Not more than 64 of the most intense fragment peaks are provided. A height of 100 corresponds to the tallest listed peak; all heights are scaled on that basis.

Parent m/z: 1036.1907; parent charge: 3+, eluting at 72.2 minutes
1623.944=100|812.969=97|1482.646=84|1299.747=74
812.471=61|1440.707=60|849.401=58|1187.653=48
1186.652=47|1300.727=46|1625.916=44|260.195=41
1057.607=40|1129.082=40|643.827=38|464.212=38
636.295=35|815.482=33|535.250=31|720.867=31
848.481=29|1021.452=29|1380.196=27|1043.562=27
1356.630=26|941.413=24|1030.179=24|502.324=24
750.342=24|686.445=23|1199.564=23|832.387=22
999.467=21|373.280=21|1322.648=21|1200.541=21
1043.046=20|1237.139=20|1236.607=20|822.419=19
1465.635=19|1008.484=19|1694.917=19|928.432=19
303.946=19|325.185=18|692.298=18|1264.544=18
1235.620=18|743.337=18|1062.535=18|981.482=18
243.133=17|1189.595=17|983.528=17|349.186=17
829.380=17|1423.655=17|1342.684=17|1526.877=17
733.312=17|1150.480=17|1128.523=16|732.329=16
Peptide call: YGKDATNVGDEGGFAPNILENKEALELLK as its M+1 isotope - highly likely
Mods: none; Elemental formula: C137H217N35O47; Monoisotopic mass: 3104.5666 Da; Matched intensity: 61%; Protein match: Alpha-enolase (Eno1, P17182)
Peak annotations:
1623.944=100 y14|812.969=97 y14++ isotope|1482.646=84 b15|1299.747=74 y11
812.471=61 y14++|1440.707=60 ?|849.401=58 b8|1187.653=48 y10 isotope
1186.652=47 y10|1300.727=46 ?|1625.916=44 ?|260.195=41 y2
1057.607=40 y9|1129.082=40 y21++|643.827=38 ?|464.212=38 b4
636.295=35 b6|815.482=33 y7|535.250=31 b5|720.867=31 ?
848.481=29 ?|1021.452=29 b10|1380.196=27 ?|1043.562=27 ?
1356.630=26 ?|941.413=24 ?|1030.179=24 parent-NH3+++|502.324=24 y4
750.342=24 b7|686.445=23 y6|1199.564=23 ?|832.387=22 b8-NH3
999.467=21 ?|373.280=21 y3|1322.648=21 ?|1200.541=21 ?
1043.046=20 y19++|1237.139=20 ?|1236.607=20 ?|822.419=19 ?
1465.635=19 b15-NH3|1008.484=19 ?|1694.917=19 ?|928.432=19 ?
303.946=19 ?|325.185=18 int(PNI)|692.298=18 ?|1264.544=18 b13
1235.620=18 y23++|743.337=18 ?|1062.535=18 ?|981.482=18 ?
243.133=17 int(LE)|1189.595=17 ?|983.528=17 ?|349.186=17 b3
829.380=17 ?|1423.655=17 ?|1342.684=17 ?|1526.877=17 y13
733.312=17 b7-NH3|1150.480=17 b11|1128.523=16 ?|732.329=16 b7-H2O

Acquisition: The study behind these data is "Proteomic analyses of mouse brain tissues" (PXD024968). The sample was obtained from Mus musculus. The protease here was trypsin. Instrument: Q Exactive HF (fragmentation by HCD).